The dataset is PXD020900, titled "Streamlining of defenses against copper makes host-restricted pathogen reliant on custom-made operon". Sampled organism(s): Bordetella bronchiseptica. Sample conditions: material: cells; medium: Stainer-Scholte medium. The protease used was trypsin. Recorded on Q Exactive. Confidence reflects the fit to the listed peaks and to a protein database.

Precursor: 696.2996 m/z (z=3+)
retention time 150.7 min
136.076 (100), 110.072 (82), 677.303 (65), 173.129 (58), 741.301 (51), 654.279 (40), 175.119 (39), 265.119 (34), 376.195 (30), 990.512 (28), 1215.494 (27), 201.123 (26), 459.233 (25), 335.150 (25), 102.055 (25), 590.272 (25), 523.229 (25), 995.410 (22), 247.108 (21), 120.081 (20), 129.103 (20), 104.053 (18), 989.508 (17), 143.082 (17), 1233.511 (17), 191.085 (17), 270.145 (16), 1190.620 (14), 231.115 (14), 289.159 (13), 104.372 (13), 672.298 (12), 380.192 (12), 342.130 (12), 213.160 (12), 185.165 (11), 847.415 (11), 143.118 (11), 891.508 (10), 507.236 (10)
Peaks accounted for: {"y1 +R": 175.119, "y2 +N": 289.159, "y3 +S": 376.195, "y4 +M[Oxidation]": 523.229, "y5 +M": 654.279, "y6 +S": 741.301, "b5": 672.298, "b10": 1233.511, "y4-CH4SO": 459.233, "y5-CH4SO": 590.272, "y6-CH4SO": 677.303, "y8-CH4SO": 847.415, "b8-H2O": 995.410, "b10-H2O": 1215.494, "a1": 102.055, "a2": 265.119, "LS-CO internal": 173.129, "LS internal": 201.123, "PED internal": 342.130, "EIH internal": 380.192, "Imm-M": 104.053, "Imm-H": 110.072, "Imm-Y": 136.076}
Leading candidate: EYEIHPEDYGLSMM[Oxidation]SNR (60%); EYEIHPEDYGLSM[Oxidation]MSNR (40%)
From protein: Anthranilate phosphoribosyltransferase (trpD, Q7WEK7)